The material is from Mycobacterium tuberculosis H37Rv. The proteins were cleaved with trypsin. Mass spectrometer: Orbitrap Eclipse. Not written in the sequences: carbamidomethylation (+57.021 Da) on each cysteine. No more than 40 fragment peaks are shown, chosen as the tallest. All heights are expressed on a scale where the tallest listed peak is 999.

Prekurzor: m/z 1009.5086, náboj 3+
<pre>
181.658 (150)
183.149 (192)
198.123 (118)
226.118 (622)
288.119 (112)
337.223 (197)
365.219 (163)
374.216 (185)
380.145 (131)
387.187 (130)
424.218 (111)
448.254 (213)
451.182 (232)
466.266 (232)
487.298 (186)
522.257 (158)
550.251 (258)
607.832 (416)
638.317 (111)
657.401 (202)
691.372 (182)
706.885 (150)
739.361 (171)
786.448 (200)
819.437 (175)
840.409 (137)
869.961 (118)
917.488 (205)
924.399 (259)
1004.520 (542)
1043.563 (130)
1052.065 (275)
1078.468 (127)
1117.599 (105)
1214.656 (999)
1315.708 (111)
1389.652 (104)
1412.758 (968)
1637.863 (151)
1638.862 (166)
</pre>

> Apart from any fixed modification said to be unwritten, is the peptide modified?
Negative.

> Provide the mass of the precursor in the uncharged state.
Neutral mass = 3 × (m/z − 1.00728) = 3025.504 Da.

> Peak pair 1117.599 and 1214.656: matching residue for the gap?
Observed difference: 97.057. Matching residue: proline (P). Residue mass: 97.053.

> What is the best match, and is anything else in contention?
1. YTDAVTTGDPGPITPQPTPLSMEAVLAQR - 0.99

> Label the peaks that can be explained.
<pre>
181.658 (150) [unknown]
183.149 (192) [unknown]
198.123 (118) [PQ-28 internal]
226.118 (622) [PQ internal]
288.119 (112) [TDA internal]
337.223 (197) [unknown]
365.219 (163) [PGPI internal]
374.216 (185) [y3]
380.145 (131) [b3]
387.187 (130) [TDAV internal]
424.218 (111) [TPQP internal]
448.254 (213) [unknown]
451.182 (232) [b4]
466.266 (232) [PGPIT internal]
487.298 (186) [y4]
522.257 (158) [a5]
550.251 (258) [b5]
607.832 (416) [y11(2+)]
638.317 (111) [unknown]
657.401 (202) [y6]
691.372 (182) [unknown]
706.885 (150) [y13(2+)]
739.361 (171) [unknown]
786.448 (200) [y7]
819.437 (175) [y15(2+)]
840.409 (137) [unknown]
869.961 (118) [y16(2+)]
917.488 (205) [y8]
924.399 (259) [b9]
1004.520 (542) [y9]
1043.563 (130) [y20-17(2+)]
1052.065 (275) [y20(2+)]
1078.468 (127) [b11]
1117.599 (105) [y10]
1214.656 (999) [y11]
1315.708 (111) [y12]
1389.652 (104) [b14]
1412.758 (968) [y13]
1637.863 (151) [y15]
1638.862 (166) [y15 iso1]
</pre>

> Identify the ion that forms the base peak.
The peak at m/z 1214.656 is y11: the last 11 residues (PLSMEAVLAQR), charge 1+.

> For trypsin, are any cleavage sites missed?
No.